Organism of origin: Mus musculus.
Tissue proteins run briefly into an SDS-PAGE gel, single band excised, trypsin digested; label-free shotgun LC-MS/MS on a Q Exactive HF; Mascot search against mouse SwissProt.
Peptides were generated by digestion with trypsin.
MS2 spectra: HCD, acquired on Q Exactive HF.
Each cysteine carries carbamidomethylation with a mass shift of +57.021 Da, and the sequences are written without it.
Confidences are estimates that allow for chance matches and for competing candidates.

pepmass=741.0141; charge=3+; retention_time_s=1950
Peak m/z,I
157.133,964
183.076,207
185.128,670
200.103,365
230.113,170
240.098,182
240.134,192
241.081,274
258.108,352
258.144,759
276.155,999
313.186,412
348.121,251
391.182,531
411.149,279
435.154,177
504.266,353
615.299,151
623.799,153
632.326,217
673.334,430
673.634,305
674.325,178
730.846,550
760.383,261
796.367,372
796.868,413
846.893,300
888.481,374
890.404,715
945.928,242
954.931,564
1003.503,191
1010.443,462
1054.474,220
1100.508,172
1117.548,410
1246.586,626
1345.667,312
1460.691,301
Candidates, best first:
1) LAQESTMDVENDKQQLDEK - 99%
Mods: none; Formula: C90H149N25O38S; Error: -0.5 ppm; Bonds covered: 17 of 18; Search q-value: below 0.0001; Source protein: Myosin-1 (Myh1, Q5SX40); Location: 1068-1086; Organism: Mus musculus; Stretches of unproven order: E18-K19
Peak identities: 157.133 is a2; 185.128 is b2; 200.103 is AQ internal; 230.113 is QE-CO internal; 240.098 is QE-H2O internal; 258.108 is QE internal; 258.144 is y2-H2O; 276.155 is y2; 313.186 is b3; 348.121 is TMD internal; 391.182 is y3; 435.154 is STMD internal; 504.266 is y4; 615.299 is y5-NH3; 623.799 is y10^2; 632.326 is y5; 673.334 is y11^2; 730.846 is y12^2; 760.383 is y6; 796.367 is y13^2; 796.868 is y13^2 13C; 846.893 is y14^2; 888.481 is y7; 890.404 is y15^2; 945.928 is y16-H2O^2; 954.931 is y16^2; 1003.503 is y8; 1010.443 is y17-NH3^2; 1054.474 is y18^2; 1117.548 is y9; 1246.586 is y10; 1345.667 is y11; 1460.691 is y12